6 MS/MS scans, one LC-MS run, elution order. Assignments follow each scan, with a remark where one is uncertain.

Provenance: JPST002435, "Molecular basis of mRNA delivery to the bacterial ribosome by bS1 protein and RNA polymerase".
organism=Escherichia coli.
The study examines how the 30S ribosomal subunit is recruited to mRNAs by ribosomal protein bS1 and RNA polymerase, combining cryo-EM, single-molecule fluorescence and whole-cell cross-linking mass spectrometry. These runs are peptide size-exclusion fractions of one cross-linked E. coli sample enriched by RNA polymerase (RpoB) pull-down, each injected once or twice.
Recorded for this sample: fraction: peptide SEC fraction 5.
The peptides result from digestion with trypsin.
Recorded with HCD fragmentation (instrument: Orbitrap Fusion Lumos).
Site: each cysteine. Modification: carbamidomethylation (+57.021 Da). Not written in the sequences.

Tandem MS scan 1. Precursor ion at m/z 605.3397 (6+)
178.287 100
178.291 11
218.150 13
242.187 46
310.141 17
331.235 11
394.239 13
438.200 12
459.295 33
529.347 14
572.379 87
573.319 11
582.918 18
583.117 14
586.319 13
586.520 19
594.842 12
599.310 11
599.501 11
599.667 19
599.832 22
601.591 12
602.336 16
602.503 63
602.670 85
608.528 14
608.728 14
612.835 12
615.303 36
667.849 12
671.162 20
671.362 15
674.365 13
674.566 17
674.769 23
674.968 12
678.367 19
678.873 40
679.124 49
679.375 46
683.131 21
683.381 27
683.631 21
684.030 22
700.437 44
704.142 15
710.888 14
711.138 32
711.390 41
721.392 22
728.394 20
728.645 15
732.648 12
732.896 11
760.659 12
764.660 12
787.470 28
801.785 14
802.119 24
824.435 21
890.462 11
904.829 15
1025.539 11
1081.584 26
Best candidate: LKPLELTQTHWVTLHNIHQLPPDQSQIQLAK
ID confidence: fairly confident
Monoisotopic mass: 3625.9733 Da
Mass error: +5.9 ppm
Explained intensity: 35%
Bond coverage: 9 of 30
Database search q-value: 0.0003
Fragment assignments: 572.379: y5; 602.670: precursor-NH3^6+i; 602.503: precursor-NH3^6; 242.187: b2; 700.437: y6; 459.295: y4; 787.470: y7; 802.119: b20^3+i; 310.141: PPD internal; 602.336: precursor-H2O^6; 904.829: b23^3; 801.785: b20^3; 218.150: y2; 394.239: y7^2; 612.835: y11^2; 438.200: PPDQ internal; 331.235: y3

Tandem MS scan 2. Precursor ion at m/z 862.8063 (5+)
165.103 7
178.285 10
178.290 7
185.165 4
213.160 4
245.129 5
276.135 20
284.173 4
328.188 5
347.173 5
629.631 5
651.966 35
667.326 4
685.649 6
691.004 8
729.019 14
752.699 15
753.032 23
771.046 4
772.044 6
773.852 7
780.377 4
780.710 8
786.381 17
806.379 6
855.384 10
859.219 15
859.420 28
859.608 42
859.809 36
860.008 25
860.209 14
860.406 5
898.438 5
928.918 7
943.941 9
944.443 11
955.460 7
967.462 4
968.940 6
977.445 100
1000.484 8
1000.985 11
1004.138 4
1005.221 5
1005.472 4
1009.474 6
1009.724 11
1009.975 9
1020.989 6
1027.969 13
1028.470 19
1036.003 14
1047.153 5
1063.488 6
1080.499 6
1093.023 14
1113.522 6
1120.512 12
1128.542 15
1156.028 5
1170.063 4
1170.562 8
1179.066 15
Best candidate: FQAAMLAADDDRHITTEIANATPFYYAEDDHQQYLHK
ID confidence: fairly confident
Monoisotopic mass: 4308.9811 Da
Mass error: +3.3 ppm
Explained intensity: 60%
Bond coverage: 12 of 36
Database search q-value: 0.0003
Fragment assignments: 977.445: y15^2; 651.966: y15^3; 753.032: b21^3+i; 276.135: b2; 1028.470: y16^2+i; 786.381: b22^3; 752.699: b21^3; 1179.066: b22^2; 1128.542: b21^2; 1036.003: b19^2; 1093.023: b20^2; 729.019: b20^3; 1027.969: y16^2; 1120.512: y18^2; 1000.985: b18^2+i; 944.443: b17^2+i; 855.384: y13^2; 943.941: b17^2; 1000.484: b18^2; 1170.562: b22-NH3^2; 691.004: b19^3; 928.918: y14^2; 773.852: y12^2; 685.649: y16^3; 968.940: y15-NH3^2; 1063.488: y17^2; 347.173: b3; 629.631: b17^3; 1156.028: y19^2; 245.129: PF internal; 1170.063: b22-H2O^2; 667.326: b18^3; 284.173: y2

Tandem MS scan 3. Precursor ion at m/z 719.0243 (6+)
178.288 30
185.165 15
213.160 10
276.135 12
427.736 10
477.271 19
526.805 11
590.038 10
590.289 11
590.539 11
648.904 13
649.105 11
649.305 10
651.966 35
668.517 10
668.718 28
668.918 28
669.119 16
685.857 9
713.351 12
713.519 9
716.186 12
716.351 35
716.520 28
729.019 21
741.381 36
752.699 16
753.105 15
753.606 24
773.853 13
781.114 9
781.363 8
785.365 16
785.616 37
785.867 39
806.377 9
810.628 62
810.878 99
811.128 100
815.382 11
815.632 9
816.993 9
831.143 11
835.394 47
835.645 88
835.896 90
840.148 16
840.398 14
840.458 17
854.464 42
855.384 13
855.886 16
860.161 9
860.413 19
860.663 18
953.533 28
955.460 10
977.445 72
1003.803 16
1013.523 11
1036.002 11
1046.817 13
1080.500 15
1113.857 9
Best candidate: LVDVAQDLVVTEDDCGTHEGIMMTPVIEGGDVKEPLRDR
ID confidence: tentative
Fragment assignments: 854.464: b8; 741.381: b7; 716.351: precursor-NH3^6+i; 716.520: precursor-NH3^6+2i; 953.533: b9; 840.458: y15^2; 185.165: a2; 716.186: precursor-NH3^6; 213.160: b2; 685.857: y12^2

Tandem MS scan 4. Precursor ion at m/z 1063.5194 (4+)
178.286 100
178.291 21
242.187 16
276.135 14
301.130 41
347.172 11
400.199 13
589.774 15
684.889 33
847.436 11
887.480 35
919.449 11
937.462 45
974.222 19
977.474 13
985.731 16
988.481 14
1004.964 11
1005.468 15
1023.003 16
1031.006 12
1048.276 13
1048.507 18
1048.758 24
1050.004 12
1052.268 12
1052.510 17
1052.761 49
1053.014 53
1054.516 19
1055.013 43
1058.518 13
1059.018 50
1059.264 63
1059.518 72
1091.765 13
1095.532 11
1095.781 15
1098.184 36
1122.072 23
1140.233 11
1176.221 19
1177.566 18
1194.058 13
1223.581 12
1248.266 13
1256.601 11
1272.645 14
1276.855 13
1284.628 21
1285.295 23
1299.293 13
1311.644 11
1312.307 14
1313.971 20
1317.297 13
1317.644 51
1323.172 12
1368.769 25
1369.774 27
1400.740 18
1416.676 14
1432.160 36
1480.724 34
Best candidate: YHVDFEHLHIGEETGMICVSRPTNPTGNVITDEELLK
ID confidence: tentative
Fragment assignments: 1059.518: precursor-NH3^4+i; 1059.264: precursor-NH3^4; 1317.644: y35^3; 1059.018: precursor-H2O^4; 301.130: b2; 1480.724: y27^2; 1122.072: y20^2; 1284.628: y34^3; 242.187: y2-H2O; 1005.468: b17^2+i; 589.774: b9^2; 1272.645: y23^2; 400.199: b3; 1323.172: y24^2; 847.436: y7; 1004.964: b17^2

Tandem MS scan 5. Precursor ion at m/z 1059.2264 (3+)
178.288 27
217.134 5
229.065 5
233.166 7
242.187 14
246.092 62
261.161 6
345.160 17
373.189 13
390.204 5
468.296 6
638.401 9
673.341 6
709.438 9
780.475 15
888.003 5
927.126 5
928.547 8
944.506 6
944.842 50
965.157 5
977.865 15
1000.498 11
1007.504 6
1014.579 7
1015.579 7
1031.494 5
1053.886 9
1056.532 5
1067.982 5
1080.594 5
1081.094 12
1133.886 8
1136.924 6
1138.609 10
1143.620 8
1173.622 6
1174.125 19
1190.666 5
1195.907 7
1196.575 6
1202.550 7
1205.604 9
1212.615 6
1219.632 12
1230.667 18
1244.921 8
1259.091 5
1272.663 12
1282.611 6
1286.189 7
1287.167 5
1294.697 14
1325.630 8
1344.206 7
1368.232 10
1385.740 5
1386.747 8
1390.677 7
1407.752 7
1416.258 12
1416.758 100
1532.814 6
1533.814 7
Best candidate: MNVPFQLADSALDKLFLEESFAAGLHALK
ID confidence: fairly confident
Monoisotopic mass: 3174.6424 Da
Mass error: +4.7 ppm
Explained intensity: 34%
Bond coverage: 13 of 28
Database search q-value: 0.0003
Fragment assignments: 246.092: b2; 345.160: b3; 780.475: y8; 242.187: y2-H2O; 373.189: PFQ internal; 1416.258: y26^2; 1272.663: y12; 709.438: y7; 638.401: y6; 1143.620: y11; 1386.747: y13+i; 1015.579: y10+i; 1014.579: y10; 1407.752: y26-NH3^2; 1533.814: y14+i; 1173.622: y22^2; 468.296: y4; 1532.814: y14; 944.506: y26^3; 1385.740: y13; 229.065: b2-NH3; 1080.594: y20^2; 390.204: FLE internal

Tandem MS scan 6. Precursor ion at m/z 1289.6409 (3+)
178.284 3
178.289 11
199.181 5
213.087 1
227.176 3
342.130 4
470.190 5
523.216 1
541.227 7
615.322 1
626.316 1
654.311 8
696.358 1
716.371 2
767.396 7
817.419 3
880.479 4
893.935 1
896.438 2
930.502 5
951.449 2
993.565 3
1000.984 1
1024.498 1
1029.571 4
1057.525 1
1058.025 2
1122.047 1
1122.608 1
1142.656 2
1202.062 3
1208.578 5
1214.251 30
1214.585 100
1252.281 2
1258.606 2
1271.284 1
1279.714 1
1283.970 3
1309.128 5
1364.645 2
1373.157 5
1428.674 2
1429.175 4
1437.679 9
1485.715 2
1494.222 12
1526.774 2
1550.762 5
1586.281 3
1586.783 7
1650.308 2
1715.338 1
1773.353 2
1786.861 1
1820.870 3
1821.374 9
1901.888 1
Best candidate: LIPDEQAIIEQTLCELVDEMSCHLVLTTGGTGPAR
ID confidence: confident
Monoisotopic mass: 3865.8900 Da
Mass error: +2.8 ppm
Explained intensity: 90%
Bond coverage: 23 of 34
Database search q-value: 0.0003
Fragment assignments: 1214.585: y33^3+i; 1214.251: y33^3; 1494.222: y27^2; 1437.679: y26^2; 1821.374: y33^2+i; 654.311: PDEQAI internal; 1586.783: y29^2+i; 767.396: b7; 541.227: PDEQA internal; 1550.762: y28^2; 930.502: y10; 470.190: PDEQ internal; 199.181: a2; 1309.128: y24^2; 1373.157: y25^2; 880.479: b8; 342.130: PDE internal; 1429.175: y26-NH3^2; 1029.571: y11; 1202.062: y22^2; 817.419: y9; 1820.870: y33^2; 1586.281: y29^2; 227.176: b2; 1283.970: precursor-NH3^3; 993.565: b9; 716.371: y8; 951.449: y18^2; 1058.025: y20^2+i; 1258.606: y23^2; 1485.715: y27-NH3^2; 1142.656: y12; 1428.674: y26-H2O^2; 1650.308: y30^2; 1526.774: y15; 1364.645: y25-NH3^2; 1122.047: y21^2; 1000.984: y19^2; 1122.608: b10; 1786.861: y17; 1279.714: y13; 893.935: y17^2; 1057.525: y20^2; 615.322: y7; 1901.888: y18; 696.358: b6